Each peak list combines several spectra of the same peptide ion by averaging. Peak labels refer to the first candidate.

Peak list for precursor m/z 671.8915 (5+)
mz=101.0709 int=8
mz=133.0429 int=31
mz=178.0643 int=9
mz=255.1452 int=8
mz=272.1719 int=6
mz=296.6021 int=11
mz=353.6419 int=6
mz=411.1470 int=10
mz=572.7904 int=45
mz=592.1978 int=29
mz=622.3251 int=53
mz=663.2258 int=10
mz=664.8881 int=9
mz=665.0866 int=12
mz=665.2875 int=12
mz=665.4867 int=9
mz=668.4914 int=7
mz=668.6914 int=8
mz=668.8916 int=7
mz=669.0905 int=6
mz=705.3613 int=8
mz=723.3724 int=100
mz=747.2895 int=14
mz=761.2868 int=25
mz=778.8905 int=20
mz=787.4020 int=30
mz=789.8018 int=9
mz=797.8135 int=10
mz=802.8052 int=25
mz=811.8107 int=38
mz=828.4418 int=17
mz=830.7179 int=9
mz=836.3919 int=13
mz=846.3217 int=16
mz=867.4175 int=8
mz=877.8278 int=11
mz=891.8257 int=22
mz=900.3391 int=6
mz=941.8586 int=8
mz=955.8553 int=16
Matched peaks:
272.1719 → y(2)+
828.4418 → y(7)+
572.7904 → y(9)++
622.3251 → y(10)++
723.3724 → y(12)++
787.4020 → y(13)++
867.4175 → y(14)++
836.3919 → y(20)+++
592.1978 → b(4)+
296.6021 → b(4)++
663.2258 → b(9)++
761.2868 → b(11)++
811.8107 → b(12)++
891.8257 → b(13)++
955.8553 → b(14)++
255.1452 → y(2)-NH3+
778.8905 → y(13)-NH3++
802.8052 → b(12)-H2O++
133.0429 → a(1)+
668.4914 → parent-NH3^5
101.0709 → immonium Q
668.6914 → parent-NH3^5 iso1
668.8916 → parent-NH3^5 iso2
669.0905 → parent-NH3^5 iso3
Best hit: C(+57.02)C(+57.02)RDPC(+57.02)C(+57.02)C(+57.02)RPVTC(+57.02)QTTVC(+57.02)RPVTC(+57.02)VPR
Match probability: 90%
Elemental formula: C129H219N47O42S8; Calculated monoisotopic mass: 3354.4211 Da

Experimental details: Derived from Homo sapiens. Fragment ions were generated by HCD.